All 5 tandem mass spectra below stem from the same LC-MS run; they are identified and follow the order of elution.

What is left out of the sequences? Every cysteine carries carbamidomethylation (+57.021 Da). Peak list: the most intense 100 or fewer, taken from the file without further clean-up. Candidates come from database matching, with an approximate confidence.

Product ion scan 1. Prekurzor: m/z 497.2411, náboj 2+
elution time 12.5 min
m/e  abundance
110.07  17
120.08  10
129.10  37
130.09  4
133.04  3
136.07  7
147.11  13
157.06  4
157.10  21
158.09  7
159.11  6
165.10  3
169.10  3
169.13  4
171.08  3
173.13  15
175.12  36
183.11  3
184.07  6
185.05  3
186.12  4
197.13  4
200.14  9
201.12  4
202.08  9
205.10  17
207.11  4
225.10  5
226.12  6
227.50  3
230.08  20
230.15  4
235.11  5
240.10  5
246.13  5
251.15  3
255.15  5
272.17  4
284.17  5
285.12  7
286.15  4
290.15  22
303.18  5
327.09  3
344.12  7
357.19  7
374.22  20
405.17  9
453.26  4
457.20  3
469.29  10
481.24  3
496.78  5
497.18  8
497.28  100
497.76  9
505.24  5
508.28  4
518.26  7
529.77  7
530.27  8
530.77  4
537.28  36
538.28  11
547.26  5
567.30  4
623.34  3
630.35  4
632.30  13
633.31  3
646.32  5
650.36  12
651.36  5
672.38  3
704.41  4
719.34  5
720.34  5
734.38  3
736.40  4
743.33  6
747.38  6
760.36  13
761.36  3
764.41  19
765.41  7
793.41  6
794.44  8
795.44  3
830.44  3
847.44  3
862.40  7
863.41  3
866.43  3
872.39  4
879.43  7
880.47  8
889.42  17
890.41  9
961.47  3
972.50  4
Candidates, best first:
* NDNLYAQR, probability 99%
Monoisotopic mass: 992.4676 Da | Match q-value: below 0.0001 | Order not fixed by the main ion series: none
Identified fragments:
ion	m/z
Imm-Y	136.07
y1-17	158.09
y1	175.12
a2	202.08
b2	230.08
y2-17	286.15
y2	303.18
b3-17	327.09
b3	344.12
y3-17	357.19
y3	374.22
b4	457.20
y4	537.28
y4 13C	538.28
y5	650.36
y5 13C	651.36
y6-17	747.38
y6	764.41
y6 13C	765.41
y7-17	862.40
y7-17 13C	863.41
y7	879.43

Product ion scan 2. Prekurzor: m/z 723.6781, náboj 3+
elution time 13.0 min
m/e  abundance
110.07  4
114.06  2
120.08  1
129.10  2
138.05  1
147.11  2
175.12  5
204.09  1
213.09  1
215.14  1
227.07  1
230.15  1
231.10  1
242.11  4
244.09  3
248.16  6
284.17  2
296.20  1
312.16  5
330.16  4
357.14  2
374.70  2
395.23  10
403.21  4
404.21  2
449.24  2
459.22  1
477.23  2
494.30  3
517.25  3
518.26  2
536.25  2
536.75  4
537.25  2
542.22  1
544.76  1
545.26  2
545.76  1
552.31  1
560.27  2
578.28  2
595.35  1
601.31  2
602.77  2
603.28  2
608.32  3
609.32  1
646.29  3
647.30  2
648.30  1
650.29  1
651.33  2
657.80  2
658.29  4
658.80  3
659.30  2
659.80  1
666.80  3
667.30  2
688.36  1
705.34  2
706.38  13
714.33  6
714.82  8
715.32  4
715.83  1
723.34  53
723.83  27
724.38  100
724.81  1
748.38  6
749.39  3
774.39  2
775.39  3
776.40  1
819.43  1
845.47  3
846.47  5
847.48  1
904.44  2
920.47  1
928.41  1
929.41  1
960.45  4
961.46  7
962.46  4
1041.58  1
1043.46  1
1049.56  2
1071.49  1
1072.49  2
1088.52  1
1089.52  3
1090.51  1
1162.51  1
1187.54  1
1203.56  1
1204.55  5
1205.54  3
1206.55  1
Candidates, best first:
* LTVASHEEMHNTAPPGQGHR, probability 90%
Monoisotopic mass: 2168.0181 Da | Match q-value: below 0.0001 | Order not fixed by the main ion series: L1-T2, A4-N11, P15-H19
Identified fragments:
ion	m/z
Imm-H	110.07
y1	175.12
b2	215.14
b3-18	296.20
y7^2+	374.70
y6	651.33
b12-18^2+	666.80
b12-18^2+ 13C	667.30
y7	748.38
y7 13C	749.39
y8	819.43
y9	920.47
y17^2+	928.41

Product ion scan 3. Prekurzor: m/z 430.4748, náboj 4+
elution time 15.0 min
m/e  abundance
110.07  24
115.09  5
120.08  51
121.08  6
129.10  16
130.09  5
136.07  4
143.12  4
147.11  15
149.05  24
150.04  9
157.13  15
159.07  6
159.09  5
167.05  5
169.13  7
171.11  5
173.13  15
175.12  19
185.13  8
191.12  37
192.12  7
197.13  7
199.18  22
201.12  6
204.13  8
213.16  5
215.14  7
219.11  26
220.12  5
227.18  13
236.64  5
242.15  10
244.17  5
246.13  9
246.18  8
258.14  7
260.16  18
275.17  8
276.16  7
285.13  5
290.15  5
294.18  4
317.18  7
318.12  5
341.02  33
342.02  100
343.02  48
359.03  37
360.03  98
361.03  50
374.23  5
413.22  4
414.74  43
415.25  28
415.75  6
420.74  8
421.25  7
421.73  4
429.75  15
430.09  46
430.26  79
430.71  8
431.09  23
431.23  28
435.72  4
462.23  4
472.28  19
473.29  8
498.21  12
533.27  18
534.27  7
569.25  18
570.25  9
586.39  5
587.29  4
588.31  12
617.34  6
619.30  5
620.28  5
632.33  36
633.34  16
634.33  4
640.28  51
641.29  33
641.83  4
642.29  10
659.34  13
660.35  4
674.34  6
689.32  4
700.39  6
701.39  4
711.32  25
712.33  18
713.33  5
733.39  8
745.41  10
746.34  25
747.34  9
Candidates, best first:
* HWIGCGAHLSKPVEK, probability 90%
Monoisotopic mass: 1717.8722 Da | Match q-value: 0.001 | Order not fixed by the main ion series: H1-I3, G4-K11, P12-V13
Identified fragments:
ion	m/z
Imm-H	110.07
y1-18	129.10
y1-17	130.09
y1	147.11
Imm-W	159.09
y4^2+	236.64
y2-18	258.14
y2	276.16
y4	472.28
y12^2+	641.83

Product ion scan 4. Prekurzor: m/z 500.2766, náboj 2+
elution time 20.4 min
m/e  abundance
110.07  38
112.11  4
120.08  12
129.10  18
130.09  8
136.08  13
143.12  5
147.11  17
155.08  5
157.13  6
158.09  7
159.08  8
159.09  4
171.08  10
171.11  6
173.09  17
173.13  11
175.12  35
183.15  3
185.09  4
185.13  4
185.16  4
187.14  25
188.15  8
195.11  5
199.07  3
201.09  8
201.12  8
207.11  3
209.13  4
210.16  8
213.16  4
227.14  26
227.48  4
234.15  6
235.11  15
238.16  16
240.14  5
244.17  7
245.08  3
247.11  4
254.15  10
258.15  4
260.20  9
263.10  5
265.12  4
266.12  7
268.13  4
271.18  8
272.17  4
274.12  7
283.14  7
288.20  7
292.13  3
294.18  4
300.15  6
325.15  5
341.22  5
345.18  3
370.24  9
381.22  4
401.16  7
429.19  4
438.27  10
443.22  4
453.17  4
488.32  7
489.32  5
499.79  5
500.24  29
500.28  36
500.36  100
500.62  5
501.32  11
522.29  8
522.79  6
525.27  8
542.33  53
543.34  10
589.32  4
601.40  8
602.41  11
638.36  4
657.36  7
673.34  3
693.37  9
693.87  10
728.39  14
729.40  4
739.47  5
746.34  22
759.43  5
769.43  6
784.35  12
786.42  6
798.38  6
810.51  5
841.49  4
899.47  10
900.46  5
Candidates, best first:
* ASLADPGQLK, probability 99%
Monoisotopic mass: 998.5397 Da | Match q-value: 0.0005 | Order not fixed by the main ion series: A1-S2, P6-Q8
Identified fragments:
ion	m/z
y1-18	129.10
y1-17	130.09
y1	147.11
b2	159.08
a3	244.17
b3-18	254.15
y2	260.20
precursor^2+	500.28
y5	542.33
y5 13C	543.34
y6	657.36
y7	728.39
y7 13C	729.40
y8	841.49

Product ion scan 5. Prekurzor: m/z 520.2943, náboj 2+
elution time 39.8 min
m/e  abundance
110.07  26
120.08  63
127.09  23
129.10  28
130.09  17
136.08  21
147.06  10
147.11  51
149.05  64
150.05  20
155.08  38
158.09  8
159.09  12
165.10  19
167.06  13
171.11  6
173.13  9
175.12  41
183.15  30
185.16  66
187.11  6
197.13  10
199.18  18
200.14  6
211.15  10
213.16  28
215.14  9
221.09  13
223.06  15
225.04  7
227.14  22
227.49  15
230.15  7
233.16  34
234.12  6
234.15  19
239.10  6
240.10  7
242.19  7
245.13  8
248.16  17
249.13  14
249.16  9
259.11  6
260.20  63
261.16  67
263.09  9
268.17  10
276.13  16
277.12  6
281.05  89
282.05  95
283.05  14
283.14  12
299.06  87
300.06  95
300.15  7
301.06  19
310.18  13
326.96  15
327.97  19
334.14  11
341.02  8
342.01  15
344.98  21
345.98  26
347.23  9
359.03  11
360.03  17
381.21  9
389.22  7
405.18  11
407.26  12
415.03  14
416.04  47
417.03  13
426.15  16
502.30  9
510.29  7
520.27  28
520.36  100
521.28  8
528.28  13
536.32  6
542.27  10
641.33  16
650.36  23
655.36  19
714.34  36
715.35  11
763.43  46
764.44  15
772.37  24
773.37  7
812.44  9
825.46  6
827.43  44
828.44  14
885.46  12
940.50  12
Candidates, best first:
* VLIGEFAYK, probability 99%
Monoisotopic mass: 1038.5750 Da | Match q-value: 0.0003 | Order not fixed by the main ion series: G4-E5
Identified fragments:
ion	m/z
Imm-F	120.08
y1-18	129.10
y1-17	130.09
Imm-Y	136.08
y1	147.11
a2	185.16
b2	213.16
y2	310.18
y3	381.21
y4	528.28
y6	714.34
y6 13C	715.35
y7	827.43
y8	940.50
Probably mixed in: GPLMMYISK (2+, m/z 520.27): b2 155.08, b3 268.17, y3 347.23, y4 510.29, y5 641.33, y6 772.37, y7 885.46

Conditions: Species sampled: Bos taurus. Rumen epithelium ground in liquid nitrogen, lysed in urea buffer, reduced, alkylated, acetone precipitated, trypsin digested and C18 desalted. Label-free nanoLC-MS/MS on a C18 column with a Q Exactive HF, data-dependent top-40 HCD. The sample: strain: Holstein; material: rumen epithelium. The protease used was trypsin. Fragmentation was carried out by HCD, with Q Exactive HF as the instrument.